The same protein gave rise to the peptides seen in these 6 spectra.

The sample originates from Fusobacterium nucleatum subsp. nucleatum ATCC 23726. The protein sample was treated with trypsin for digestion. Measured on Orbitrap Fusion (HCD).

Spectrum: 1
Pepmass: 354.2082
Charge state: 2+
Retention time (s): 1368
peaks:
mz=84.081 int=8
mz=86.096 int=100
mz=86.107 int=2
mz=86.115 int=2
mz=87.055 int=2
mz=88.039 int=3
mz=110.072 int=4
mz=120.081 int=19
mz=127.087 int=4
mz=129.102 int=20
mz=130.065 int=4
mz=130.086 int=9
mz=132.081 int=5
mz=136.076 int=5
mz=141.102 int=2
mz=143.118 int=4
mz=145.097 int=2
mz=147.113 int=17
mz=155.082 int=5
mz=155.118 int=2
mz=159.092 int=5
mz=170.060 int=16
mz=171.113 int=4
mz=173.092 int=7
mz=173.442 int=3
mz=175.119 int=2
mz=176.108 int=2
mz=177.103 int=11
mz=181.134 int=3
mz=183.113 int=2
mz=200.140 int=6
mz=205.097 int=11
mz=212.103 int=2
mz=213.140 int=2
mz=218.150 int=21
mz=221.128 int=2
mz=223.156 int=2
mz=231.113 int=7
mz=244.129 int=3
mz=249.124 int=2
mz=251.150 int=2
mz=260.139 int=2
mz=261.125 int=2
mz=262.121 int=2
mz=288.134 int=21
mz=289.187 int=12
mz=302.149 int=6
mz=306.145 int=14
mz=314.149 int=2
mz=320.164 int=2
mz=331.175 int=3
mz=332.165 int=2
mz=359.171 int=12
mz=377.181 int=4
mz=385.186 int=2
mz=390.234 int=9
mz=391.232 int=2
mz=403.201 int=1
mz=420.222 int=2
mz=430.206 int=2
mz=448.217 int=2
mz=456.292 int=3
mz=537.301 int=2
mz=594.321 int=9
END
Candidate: IGFTAAK
Match probability: 0.99
Interpreted peaks: 147.113 (y1 +K), 218.150 (y2 +A), 289.187 (y3 +A), 390.234 (y4 +T), 537.301 (y5 +F), 594.321 (y6 +G), 171.113 (b2 +IG), 129.102 (y1-H2O), 130.086 (y1-NH3), 200.140 (y2-H2O), 143.118 (a2), 145.097 (internal TA-CO), 155.082 (internal TA-H2O), 173.092 (internal TA), 177.103 (internal GF-CO), 205.097 (internal GF), 221.128 (internal FT-CO), 231.113 (internal FT-H2O), 244.129 (internal TAA), 249.124 (internal FT), 288.134 (internal GFT-H2O), 306.145 (internal GFT), 377.181 (internal GFTA), 84.081 (Imm-K-NH3), 86.096 (Imm-L/I), 120.081 (Imm-F)

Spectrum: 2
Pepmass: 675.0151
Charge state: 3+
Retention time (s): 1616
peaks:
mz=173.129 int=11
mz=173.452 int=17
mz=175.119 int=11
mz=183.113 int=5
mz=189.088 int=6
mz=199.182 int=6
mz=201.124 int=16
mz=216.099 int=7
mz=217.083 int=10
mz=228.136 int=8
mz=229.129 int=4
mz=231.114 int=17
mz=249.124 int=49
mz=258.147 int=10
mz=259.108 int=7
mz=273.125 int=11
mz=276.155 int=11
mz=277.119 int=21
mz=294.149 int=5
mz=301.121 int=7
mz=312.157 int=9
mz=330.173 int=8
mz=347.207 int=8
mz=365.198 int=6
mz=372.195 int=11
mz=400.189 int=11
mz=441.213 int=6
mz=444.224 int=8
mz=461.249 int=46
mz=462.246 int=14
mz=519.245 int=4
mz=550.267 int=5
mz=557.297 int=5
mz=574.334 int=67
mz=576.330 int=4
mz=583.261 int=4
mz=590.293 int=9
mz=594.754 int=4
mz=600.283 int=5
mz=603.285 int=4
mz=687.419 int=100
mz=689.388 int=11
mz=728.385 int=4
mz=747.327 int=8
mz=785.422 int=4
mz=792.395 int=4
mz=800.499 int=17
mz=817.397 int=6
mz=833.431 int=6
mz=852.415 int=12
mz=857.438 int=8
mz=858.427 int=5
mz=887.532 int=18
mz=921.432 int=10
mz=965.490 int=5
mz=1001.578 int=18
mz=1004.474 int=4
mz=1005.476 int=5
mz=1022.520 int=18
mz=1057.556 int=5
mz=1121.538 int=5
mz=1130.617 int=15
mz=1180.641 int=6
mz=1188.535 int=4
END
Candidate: EFLNNM(+15.99)KENSILINTAR
Match probability: 0.99
Interpreted peaks: 175.119 (y1 +R), 347.207 (y3 +TA), 461.249 (y4 +N), 574.334 (y5 +I), 687.419 (y6 +L), 800.499 (y7 +I), 887.532 (y8 +S), 1001.578 (y9 +N), 1130.617 (y10 +E), 277.119 (b2 +EF), 229.129 (y2-NH3), 330.173 (y3-NH3), 444.224 (y4-NH3), 259.108 (b2-H2O), 372.195 (b3-H2O), 600.283 (b5-H2O), 747.327 (b6-H2O), 249.124 (a2), 173.129 (internal SI-CO), 183.113 (internal SI-H2O), 201.124 (internal SI), 216.099 (internal NT), 228.136 (internal LN), 258.147 (internal KE)

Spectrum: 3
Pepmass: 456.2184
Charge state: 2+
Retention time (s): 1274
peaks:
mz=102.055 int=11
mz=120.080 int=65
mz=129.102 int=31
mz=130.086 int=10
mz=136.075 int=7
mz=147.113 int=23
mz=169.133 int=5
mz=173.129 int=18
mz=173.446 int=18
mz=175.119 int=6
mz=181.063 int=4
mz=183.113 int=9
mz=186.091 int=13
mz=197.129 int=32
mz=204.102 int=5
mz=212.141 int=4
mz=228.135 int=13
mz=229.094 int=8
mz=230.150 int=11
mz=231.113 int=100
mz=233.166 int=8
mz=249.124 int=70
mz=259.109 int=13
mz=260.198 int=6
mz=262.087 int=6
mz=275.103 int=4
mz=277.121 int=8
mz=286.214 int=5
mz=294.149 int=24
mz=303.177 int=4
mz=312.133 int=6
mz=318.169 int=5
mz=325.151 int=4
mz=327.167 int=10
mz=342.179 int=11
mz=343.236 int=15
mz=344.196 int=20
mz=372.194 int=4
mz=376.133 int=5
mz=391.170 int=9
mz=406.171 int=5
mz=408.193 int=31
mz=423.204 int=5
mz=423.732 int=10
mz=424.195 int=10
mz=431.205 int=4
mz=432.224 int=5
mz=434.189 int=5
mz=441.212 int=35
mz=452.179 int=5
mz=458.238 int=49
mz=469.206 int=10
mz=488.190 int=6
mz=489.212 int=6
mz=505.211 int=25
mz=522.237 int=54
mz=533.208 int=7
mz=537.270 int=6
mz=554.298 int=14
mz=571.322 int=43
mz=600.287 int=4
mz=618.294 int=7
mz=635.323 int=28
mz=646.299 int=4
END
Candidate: EFLNNM(+15.99)K
Match probability: 0.99
Interpreted peaks: 147.113 (y1 +K), 294.149 (y2 +M(+15.99)), 408.193 (y3 +N), 522.237 (y4 +N), 635.323 (y5 +L), 318.169 (y5++), 277.121 (b2 +EF), 618.294 (b5 +LNN), 129.102 (y1-H2O), 130.086 (y1-NH3), 230.150 (y2-CH4SO), 344.196 (y3-CH4SO), 391.170 (y3-NH3), 458.238 (y4-CH4SO), 505.211 (y4-NH3), 571.322 (y5-CH4SO), 259.109 (b2-H2O), 372.194 (b3-H2O), 600.287 (b5-H2O), 102.055 (a1), 249.124 (a2), 342.179 (internal LNN), 376.133 (internal NNM(+15.99)), 489.212 (internal LNNM(+15.99)), 120.080 (Imm-F)

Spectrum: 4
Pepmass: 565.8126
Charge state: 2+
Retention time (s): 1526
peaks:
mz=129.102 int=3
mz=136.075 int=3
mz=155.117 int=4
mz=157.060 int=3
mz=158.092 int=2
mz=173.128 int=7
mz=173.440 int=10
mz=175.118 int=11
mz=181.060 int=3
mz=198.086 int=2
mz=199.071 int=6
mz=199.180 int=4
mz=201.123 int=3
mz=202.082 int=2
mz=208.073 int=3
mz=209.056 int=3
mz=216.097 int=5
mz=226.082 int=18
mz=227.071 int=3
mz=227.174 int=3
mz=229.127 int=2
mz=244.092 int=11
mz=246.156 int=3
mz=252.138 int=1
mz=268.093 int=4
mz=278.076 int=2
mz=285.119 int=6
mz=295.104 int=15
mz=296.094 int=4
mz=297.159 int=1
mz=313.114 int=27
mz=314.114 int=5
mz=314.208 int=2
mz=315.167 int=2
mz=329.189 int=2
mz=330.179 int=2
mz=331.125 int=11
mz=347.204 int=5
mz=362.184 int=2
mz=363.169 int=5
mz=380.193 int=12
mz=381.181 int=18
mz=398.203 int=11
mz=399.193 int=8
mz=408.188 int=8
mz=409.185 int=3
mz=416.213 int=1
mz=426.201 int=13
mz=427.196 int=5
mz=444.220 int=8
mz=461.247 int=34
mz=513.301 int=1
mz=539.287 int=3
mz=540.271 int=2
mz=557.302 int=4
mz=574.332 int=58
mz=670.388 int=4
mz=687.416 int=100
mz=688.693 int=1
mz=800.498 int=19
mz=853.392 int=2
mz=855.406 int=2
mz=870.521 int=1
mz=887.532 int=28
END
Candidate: ENSILINTAR
Match probability: 0.99
Interpreted peaks: 175.118 (y1 +R), 246.156 (y2 +A), 347.204 (y3 +T), 461.247 (y4 +N), 574.332 (y5 +I), 687.416 (y6 +L), 800.498 (y7 +I), 887.532 (y8 +S), 244.092 (b2 +EN), 331.125 (b3 +S), 158.092 (y1-NH3), 229.127 (y2-NH3), 330.179 (y3-NH3), 444.220 (y4-NH3), 226.082 (b2-H2O), 313.114 (b3-H2O), 426.201 (b4-H2O), 539.287 (b5-H2O), 540.271 (b5-NH3), 216.097 (a2), 173.128 (internal SI-CO), 199.180 (internal IL-CO), 201.123 (internal SI), 202.082 (internal NS), 227.174 (internal IL), 297.159 (internal NSI-H2O), 314.208 (internal SIL), 315.167 (internal NSI)

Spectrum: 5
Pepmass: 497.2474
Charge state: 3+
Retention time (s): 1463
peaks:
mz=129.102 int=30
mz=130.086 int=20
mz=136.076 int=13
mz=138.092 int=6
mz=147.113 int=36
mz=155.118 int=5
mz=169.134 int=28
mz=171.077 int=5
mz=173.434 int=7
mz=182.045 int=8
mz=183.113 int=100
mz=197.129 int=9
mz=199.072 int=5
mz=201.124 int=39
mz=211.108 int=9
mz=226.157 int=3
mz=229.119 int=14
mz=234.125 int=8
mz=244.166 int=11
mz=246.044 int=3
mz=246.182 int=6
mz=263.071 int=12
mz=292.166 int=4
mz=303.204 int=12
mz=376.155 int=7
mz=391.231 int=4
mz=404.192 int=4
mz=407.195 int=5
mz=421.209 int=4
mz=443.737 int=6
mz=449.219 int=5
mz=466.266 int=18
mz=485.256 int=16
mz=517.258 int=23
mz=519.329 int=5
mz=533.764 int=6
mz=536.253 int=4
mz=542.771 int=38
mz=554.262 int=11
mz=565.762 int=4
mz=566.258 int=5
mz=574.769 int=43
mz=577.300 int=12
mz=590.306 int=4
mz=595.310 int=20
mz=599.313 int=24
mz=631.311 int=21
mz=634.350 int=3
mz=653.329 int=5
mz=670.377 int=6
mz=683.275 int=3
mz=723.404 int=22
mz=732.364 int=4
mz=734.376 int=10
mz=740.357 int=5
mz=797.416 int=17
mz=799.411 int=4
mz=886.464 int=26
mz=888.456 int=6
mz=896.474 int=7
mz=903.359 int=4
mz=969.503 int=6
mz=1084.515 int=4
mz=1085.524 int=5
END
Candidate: EVLDM(+15.99)YKEYGVK
Match probability: 0.99
Interpreted peaks: 147.113 (y1 +K), 246.182 (y2 +V), 303.204 (y3 +G), 466.266 (y4 +Y), 595.310 (y5 +E), 723.404 (y6 +K), 886.464 (y7 +Y), 443.737 (y7++), 517.258 (y8++ +M(+15.99)), 574.769 (y9++ +D), 631.311 (y10++ +L), 421.209 (y10+++), 229.119 (b2 +EV), 129.102 (y1-H2O), 130.086 (y1-NH3), 577.300 (y5-H2O), 969.503 (y8-CH4SO), 485.256 (y8-CH4SO++), 542.771 (y9-CH4SO++), 565.762 (y9-H2O++), 566.258 (y9-NH3++), 599.313 (y10-CH4SO++), 211.108 (b2-H2O), 201.124 (a2), 263.071 (internal DM(+15.99)), 292.166 (internal YK), 376.155 (internal LDM(+15.99)), 136.076 (Imm-Y)

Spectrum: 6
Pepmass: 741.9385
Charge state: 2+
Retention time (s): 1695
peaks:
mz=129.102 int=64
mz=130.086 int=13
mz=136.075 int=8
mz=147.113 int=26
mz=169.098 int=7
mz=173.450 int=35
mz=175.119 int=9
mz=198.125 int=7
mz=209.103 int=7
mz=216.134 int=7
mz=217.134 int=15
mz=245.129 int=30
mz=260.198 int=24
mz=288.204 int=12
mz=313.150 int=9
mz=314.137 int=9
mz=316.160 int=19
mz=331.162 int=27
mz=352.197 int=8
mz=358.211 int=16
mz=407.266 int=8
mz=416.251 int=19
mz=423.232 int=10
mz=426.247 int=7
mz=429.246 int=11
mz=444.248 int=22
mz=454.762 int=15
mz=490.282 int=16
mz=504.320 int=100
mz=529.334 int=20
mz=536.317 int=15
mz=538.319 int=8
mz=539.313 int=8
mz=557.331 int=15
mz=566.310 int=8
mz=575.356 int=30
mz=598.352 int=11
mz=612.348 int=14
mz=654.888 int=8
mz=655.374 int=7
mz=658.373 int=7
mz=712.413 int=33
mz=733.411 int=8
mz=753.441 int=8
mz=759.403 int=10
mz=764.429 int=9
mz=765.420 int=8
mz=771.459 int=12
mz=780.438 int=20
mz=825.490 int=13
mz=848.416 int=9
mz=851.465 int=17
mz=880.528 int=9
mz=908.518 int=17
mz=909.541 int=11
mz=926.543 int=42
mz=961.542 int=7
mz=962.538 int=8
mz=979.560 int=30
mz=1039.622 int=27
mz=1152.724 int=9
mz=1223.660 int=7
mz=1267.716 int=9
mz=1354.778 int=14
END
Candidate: KSDIITLHAPFIK
Match probability: 0.99
Interpreted peaks: 147.113 (y1 +K), 260.198 (y2 +I), 407.266 (y3 +F), 504.320 (y4 +P), 575.356 (y5 +A), 712.413 (y6 +H), 825.490 (y7 +L), 926.543 (y8 +T), 1039.622 (y9 +I), 1152.724 (y10 +I), 1354.778 (y12 +SD), 216.134 (b2 +KS), 331.162 (b3 +D), 444.248 (b4 +I), 557.331 (b5 +I), 658.373 (b6 +T), 771.459 (b7 +L), 908.518 (b8 +H), 454.762 (b8++), 979.560 (b9 +A), 490.282 (b9++), 1223.660 (b11 +PF), 612.348 (b11++), 129.102 (y1-H2O), 130.086 (y1-NH3), 198.125 (b2-H2O), 313.150 (b3-H2O), 314.137 (b3-NH3), 539.313 (b5-H2O), 753.441 (b7-H2O), 961.542 (b9-H2O), 962.538 (b9-NH3), 416.251 (a4), 529.334 (a5), 880.528 (a8), 733.411 (precursor-NH3++), 169.098 (internal AP), 209.103 (internal HA), 217.134 (internal PF-CO), 245.129 (internal PF), 352.197 (internal TLH), 358.211 (internal PFI), 423.232 (internal TLHA)

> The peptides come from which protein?
4-phosphoerythronate dehydrogenase (pdxB, D5RE86).

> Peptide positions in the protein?
EVLDMYKEYGVK (62-73), IGFTAAK (159-165), KSDIITLHAPFIK (200-212), EFLNNMK (221-227), EFLNNMKENSILINTAR (221-237), ENSILINTAR (228-237).

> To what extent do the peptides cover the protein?
Residue count: 49 covered of 338 total (14%).